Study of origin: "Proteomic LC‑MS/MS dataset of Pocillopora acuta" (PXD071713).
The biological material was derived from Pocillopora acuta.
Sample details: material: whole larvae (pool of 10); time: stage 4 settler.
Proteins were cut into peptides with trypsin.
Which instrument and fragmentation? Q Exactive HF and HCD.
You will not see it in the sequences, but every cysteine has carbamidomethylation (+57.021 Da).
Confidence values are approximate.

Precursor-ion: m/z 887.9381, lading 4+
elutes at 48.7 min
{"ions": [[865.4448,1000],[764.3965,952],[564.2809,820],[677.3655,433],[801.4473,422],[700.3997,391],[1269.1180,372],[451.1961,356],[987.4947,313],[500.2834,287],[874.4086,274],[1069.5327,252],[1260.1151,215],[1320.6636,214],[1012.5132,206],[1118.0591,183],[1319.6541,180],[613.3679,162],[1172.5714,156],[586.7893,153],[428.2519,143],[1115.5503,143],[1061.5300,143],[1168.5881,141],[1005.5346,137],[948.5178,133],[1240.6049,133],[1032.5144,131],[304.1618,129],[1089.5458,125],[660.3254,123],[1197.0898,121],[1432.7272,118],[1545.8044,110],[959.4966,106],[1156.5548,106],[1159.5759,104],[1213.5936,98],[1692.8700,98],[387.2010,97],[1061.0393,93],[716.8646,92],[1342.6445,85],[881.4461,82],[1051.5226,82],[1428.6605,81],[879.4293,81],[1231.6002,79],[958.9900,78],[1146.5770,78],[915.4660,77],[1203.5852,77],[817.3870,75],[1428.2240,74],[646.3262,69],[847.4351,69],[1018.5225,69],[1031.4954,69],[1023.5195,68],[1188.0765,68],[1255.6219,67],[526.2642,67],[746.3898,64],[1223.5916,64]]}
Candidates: {"KLADQCTGLQGFLIFHSFGGGTGSGFTSLLM(ox)ER": "99%"}
PTMs: oxidation on M31
Bond coverage: 26 of 32
Neutral mass: 3547.723 Da
Order not fixed by the main ion series: K1-D4, Q5-T7, E32-R33
Ion assignments: 304.1618 (y2); 387.2010 (y3-CH4SO); 428.2519 (b4); 451.1961 (y3); 500.2834 (y4-CH4SO); 526.2642 (y9-H2O(2+)); 564.2809 (y4); 586.7893 (b11(2+)); 613.3679 (y5-CH4SO); 660.3254 (b12(2+)); 677.3655 (y5); 700.3997 (y6-CH4SO); 716.8646 (b13(2+)); 746.3898 (y6-H2O); 764.3965 (y6); 801.4473 (y7-CH4SO); 817.3870 (b7); 847.4351 (y7-H2O); 865.4448 (y7); 874.4086 (b8); 915.4660 (b16(2+)); 948.5178 (y8-CH4SO); 958.9900 (b17(2+)); 959.4966 (a9); 987.4947 (b9); 1005.5346 (y9-CH4SO); 1012.5132 (y8); 1023.5195 (b18-H2O(2+)); 1032.5144 (b18(2+)); 1051.5226 (y9-H2O); 1061.0393 (b19(2+)); 1069.5327 (y9); 1089.5458 (b20(2+)); 1115.5503 (b10); 1118.0591 (b21(2+)); 1156.5548 (y10); 1159.5759 (b22-H2O(2+)); 1168.5881 (b22(2+)); 1172.5714 (b11); 1188.0765 (b23-H2O(2+)); 1197.0898 (b23(2+)); 1213.5936 (y11); 1231.6002 (b24-H2O(2+)); 1240.6049 (b24(2+)); 1260.1151 (b25-H2O(2+)); 1269.1180 (b25(2+)); 1319.6541 (b12); 1320.6636 (b12 13C); 1342.6445 (b26(2+)); 1432.7272 (b13); 1545.8044 (b14); 1692.8700 (b15)